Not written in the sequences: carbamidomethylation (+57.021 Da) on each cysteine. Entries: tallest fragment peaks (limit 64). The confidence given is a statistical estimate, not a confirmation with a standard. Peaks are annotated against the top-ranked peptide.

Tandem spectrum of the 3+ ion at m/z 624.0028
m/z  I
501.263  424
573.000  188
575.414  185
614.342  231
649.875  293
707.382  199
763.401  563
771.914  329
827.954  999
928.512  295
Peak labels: 501.263 = y5 | 614.342 = y6 +L | 928.512 = y9 +GEK | 649.875 = y12 2+ +EKI | 707.382 = y13 2+ +D | 827.954 = y15 2+ +IQ
Best candidate: NTIQDEKIGEKLPAADK
Certainty: fairly confident, 90%
Modifications: none
Molecular formula: C80H136N22O29
Theoretical neutral mass: 1868.9844 Da
Precursor error: +1.2 ppm
Matched intensity: 66%
Bonds covered: 6 of 16
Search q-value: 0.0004
Observed mass: 1868.987 Da
Order not fixed by the main ion series: N1-T2, I3-Q4, E6-I8, G9-K11, P13-K17

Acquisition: The sample material stems from Arabidopsis thaliana. Experimental condition: material: rosette leaf, StrepTactin affinity eluate. Digestion enzyme: trypsin. Instrument for these spectra: Q Exactive.